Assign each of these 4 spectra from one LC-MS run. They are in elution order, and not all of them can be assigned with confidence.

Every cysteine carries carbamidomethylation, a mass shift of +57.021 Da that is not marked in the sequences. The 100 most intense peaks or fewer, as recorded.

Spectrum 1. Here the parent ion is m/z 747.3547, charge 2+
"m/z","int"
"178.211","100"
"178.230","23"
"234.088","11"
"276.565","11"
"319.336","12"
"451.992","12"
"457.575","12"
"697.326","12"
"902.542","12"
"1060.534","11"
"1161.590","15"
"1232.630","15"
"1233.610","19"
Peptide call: TCATDLQTK(gg)ADR
Probability correct: 90%
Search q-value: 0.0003 | From protein: 3'(2'),5'-bisphosphate nucleotidase 1 (BPNT1, O95861) | Species: Homo sapiens | Observed mass: 1492.695 Da | Order not fixed by the main ion series: T1-C2, D5-R12
Assignments: 234.088 a2, 1060.534 y8, 1161.590 y9, 1232.630 y10

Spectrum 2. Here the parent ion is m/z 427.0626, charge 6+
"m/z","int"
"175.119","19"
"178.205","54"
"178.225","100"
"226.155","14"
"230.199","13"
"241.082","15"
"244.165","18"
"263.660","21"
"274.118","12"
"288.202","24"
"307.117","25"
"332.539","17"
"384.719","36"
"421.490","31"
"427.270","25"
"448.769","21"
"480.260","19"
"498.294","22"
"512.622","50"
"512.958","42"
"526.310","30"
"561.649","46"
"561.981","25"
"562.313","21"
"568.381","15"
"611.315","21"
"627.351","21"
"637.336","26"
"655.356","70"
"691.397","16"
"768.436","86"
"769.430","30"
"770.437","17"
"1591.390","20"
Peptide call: LK(gg)EENFFGPKEEVKLETHIR
Probability correct: 90%
Runners-up: LKEENFFGPK(gg)EEVKLETHIR, probability 10%
The fragments leave the site open.
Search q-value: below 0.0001 | From protein: Insulin-like growth factor 2 mRNA-binding protein 1 (IGF2BP1, Q9NZI8) | Species: Homo sapiens | Observed mass: 2556.332 Da | Order not fixed by the main ion series: L1-F6, G8-P9, T17-H18
Assignments (first sequence): 175.119 y1, 226.155 internal PK, 263.660 y4(2+), 288.202 y2, 332.539 y8(3+), 384.719 y6(2+), 448.769 y7(2+), 498.294 y8(2+), 512.622 y13(3+), 512.958 y13(3+) iso1, 526.310 y4, 561.649 y14(3+), 561.981 y14(3+) iso1, 562.313 y14(3+) iso2, 627.351 y10(2+), 637.336 y5-H2O, 655.356 y5, 691.397 y11(2+), 768.436 y6

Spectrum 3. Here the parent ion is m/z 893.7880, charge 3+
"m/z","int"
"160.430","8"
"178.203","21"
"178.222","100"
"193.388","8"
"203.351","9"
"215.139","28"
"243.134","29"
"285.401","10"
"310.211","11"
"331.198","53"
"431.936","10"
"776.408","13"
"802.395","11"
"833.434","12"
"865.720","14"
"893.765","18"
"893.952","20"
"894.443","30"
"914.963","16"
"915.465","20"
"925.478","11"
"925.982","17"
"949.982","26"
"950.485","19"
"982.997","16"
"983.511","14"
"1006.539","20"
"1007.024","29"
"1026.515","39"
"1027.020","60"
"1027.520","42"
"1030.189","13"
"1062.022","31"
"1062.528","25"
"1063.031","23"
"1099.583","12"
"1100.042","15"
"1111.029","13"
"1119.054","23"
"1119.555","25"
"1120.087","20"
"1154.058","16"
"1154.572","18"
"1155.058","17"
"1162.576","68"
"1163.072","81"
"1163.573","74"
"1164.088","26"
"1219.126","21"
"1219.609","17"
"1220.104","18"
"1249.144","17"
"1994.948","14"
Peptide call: ELISNASDALDK(gg)IRYESLTDPSK
Probability correct: 90%
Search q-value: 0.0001 | Observed mass: 2678.342 Da | Order not fixed by the main ion series: E1-L2, A9-L10, D11-D20, P21-K23
Assignments: 215.139 a2, 243.134 b2, 331.198 y3, 833.434 y13(2+), 925.478 y15(2+), 925.982 y15(2+) iso1, 982.997 y16(2+), 1026.515 y17(2+), 1027.020 y17(2+) iso1, 1027.520 y17(2+) iso2, 1062.022 y18(2+), 1062.528 y18(2+) iso1, 1063.031 y18(2+) iso2, 1119.054 y19(2+), 1119.555 y19(2+) iso1, 1154.058 y20-NH3(2+), 1162.576 y20(2+), 1163.072 y20(2+) iso1, 1163.573 y20(2+) iso2, 1219.126 y21(2+)

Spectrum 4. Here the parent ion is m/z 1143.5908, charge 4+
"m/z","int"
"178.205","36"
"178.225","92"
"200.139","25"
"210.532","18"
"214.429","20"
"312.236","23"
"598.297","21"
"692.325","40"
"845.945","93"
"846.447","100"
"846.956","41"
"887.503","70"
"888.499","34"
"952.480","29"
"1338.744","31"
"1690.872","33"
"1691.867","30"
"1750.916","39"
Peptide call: NIPPYFVALVPQEEELDDQK(gg)IQVTPPGFQLVFLPFADDK
Probability correct: 60%
Runners-up: something unlisted, probability 40%
Observed mass: 4570.334 Da
Assignments: 200.139 a2, 692.325 y6, 845.945 y15(2+), 846.447 y15(2+) iso1, 846.956 y15(2+) iso2, 952.480 y8, 1690.872 y15, 1691.867 y15 iso1

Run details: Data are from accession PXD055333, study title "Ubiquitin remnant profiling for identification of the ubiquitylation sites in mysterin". Sample origin: Homo sapiens. Experimental condition: strain: HEK293T; material: cells; genotype: mysterin RING finger mutant (H4014N) overexpression; extract: K-ε-GG ubiquitin remnant peptide enrichment. Proteolysis was carried out with trypsin. Fragmentation was carried out by HCD, with Orbitrap Fusion Lumos as the instrument.